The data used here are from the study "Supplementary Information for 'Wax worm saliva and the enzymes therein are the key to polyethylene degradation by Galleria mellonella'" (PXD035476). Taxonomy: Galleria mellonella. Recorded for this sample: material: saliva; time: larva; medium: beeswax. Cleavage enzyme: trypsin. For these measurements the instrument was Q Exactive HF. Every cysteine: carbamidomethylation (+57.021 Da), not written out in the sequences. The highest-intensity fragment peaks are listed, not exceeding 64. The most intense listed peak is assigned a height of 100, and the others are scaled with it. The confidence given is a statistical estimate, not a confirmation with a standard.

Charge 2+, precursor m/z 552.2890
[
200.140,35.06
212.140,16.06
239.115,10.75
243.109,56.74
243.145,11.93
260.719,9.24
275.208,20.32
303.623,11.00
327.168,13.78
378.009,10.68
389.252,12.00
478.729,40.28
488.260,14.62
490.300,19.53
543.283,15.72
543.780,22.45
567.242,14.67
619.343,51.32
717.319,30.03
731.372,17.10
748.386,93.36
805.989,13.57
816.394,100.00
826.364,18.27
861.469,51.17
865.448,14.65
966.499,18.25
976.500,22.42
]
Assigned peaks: 243.109 -> b3; 243.145 -> int. NK; 275.208 -> y2; 389.252 -> y3; 488.260 -> y8++; 490.300 -> y4; 543.283 -> p-H2O++; 543.780 -> p-NH3++; 619.343 -> y5; 748.386 -> y6; 861.469 -> y7
Peptide: GANLEETNKK (prob. 0.99)
Formula: C45H78N14O18
Precursor error: +1.4 ppm
Explained intensity: 48%
Bond coverage: 7 of 9
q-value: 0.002
Observed mass: 1102.563 Da
Cleavage: one end was not made by the enzyme